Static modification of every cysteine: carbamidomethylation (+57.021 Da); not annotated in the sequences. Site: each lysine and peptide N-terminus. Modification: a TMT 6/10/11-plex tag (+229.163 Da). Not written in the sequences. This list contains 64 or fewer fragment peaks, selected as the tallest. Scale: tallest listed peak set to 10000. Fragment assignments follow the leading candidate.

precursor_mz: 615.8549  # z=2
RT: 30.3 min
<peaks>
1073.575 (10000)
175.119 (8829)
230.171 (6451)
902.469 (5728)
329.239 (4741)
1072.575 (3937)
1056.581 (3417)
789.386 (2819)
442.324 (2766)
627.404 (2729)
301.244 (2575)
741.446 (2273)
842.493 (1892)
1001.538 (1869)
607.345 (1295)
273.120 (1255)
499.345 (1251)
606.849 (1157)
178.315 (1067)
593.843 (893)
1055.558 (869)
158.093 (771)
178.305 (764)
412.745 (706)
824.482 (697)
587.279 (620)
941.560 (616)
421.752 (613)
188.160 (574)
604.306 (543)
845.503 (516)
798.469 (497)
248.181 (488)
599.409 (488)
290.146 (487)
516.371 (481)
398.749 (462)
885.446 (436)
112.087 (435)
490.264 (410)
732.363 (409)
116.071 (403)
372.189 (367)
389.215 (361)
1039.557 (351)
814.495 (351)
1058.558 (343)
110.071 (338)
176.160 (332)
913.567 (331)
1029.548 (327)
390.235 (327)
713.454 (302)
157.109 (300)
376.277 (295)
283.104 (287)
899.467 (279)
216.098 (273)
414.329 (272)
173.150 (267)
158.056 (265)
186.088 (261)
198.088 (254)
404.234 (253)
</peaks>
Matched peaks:
- 175.119: y1
- 230.171: intact tag
- 902.469: y8
- 329.239: b1
- 1056.581: b8
- 789.386: y7
- 442.324: b2
- 627.404: b4
- 301.244: a1
- 741.446: b5
- 842.493: b6
- 607.345: precursor-NH3^2+
- 273.120: y2-NH3
- 499.345: b3
- 606.849: precursor-H2O^2+
- 158.093: y1-NH3
- 824.482: b6-H2O
- 587.279: y5-NH3
- 941.560: b7
- 604.306: y5
- 599.409: a4
- 290.146: y2
- 885.446: y8-NH3
- 112.087: imm R-NH3
- 490.264: y4
- 732.363: y6
- 372.189: y3-NH3
- 389.215: y3
- 1039.557: b8-NH3
- 814.495: a6
- 913.567: a7
- 713.454: a5
- 157.109: y1-H2O
- 216.098: internal NT
- 414.329: a2
- 186.088: internal GQ
- 198.088: internal NT-H2O
Candidate: VLGQNTVDR 99%
PTMs: only the fixed ones | Elemental formula: C49[13C]4H92N15[15N]O17 | Share of listed intensity explained: 68% | Backbone bonds with an ion: 8 of 8 | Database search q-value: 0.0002 | Order not shown by the fragments: none

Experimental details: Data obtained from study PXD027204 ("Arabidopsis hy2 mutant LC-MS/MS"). Taxon: Arabidopsis thaliana. Experimental condition: strain: Col-4; material: seedlings; genotype: wild type; medium: half-strength Murashige and Skoog, 1% sucrose, agar; fraction: 5. Digestion: trypsin. Fragmentation was carried out by HCD, with Orbitrap Fusion Lumos as the instrument.